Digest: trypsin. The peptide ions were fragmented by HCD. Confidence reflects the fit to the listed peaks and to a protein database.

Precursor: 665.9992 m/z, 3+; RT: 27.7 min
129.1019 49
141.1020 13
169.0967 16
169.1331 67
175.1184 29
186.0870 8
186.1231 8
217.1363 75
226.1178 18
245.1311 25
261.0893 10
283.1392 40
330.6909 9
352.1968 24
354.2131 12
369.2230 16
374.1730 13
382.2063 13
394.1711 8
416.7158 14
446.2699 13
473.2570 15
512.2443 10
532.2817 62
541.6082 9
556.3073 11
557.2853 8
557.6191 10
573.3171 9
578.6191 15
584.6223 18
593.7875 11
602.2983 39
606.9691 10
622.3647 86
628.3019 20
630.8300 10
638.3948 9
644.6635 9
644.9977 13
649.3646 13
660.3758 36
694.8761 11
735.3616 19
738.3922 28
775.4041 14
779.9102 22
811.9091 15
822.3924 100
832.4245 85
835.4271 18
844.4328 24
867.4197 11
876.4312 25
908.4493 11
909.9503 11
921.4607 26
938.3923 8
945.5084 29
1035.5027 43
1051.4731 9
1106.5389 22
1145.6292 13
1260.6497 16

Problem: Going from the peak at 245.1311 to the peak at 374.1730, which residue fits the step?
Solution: Gap of 129.0419 observed, consistent with residue mass 129.0426 for glutamate (E).

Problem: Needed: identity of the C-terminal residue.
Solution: Arginine [R].

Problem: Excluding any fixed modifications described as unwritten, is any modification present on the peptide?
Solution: Yes, specifically oxidation on M4.

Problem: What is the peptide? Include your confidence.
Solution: LMEM[Oxidation]SKDSLLGDKGQTAR
Match confidence: 99%

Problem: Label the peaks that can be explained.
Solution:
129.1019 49 ?
141.1020 13 ?
169.0967 16 ?
169.1331 67 ?
175.1184 29 y1
186.0870 8 internal GQ
186.1231 8 internal KG
217.1363 75 a2
226.1178 18 ?
245.1311 25 b2
261.0893 10 internal ME
283.1392 40 ?
330.6909 9 y6^2+
352.1968 24 ?
354.2131 12 ?
369.2230 16 ?
374.1730 13 b3
382.2063 13 ?
394.1711 8 ?
416.7158 14 y8^2+
446.2699 13 ?
473.2570 15 y9^2+
512.2443 10 ?
532.2817 62 y5
541.6082 9 y15^3+
556.3073 11 ?
557.2853 8 ?
557.6191 10 ?
573.3171 9 y11^2+
578.6191 15 ?
584.6223 18 y16^3+
593.7875 11 ?
602.2983 39 ?
606.9691 10 ?
622.3647 86 ?
628.3019 20 y17^3+
630.8300 10 y12^2+
638.3948 9 ?
644.6635 9 precursor-CH4SO^3+
644.9977 13 precursor-CH4SO^3+ iso1
649.3646 13 ?
660.3758 36 y6
694.8761 11 y13^2+
735.3616 19 ?
738.3922 28 y14^2+
775.4041 14 y7
779.9102 22 y15-CH4SO^2+
811.9091 15 y15^2+
822.3924 100 ?
832.4245 85 y8
835.4271 18 ?
844.4328 24 y16-CH4SO^2+
867.4197 11 ?
876.4312 25 y16^2+
908.4493 11 ?
909.9503 11 ?
921.4607 26 ?
938.3923 8 b8
945.5084 29 y9
1035.5027 43 ?
1051.4731 9 b9
1106.5389 22 ?
1145.6292 13 y11
1260.6497 16 y12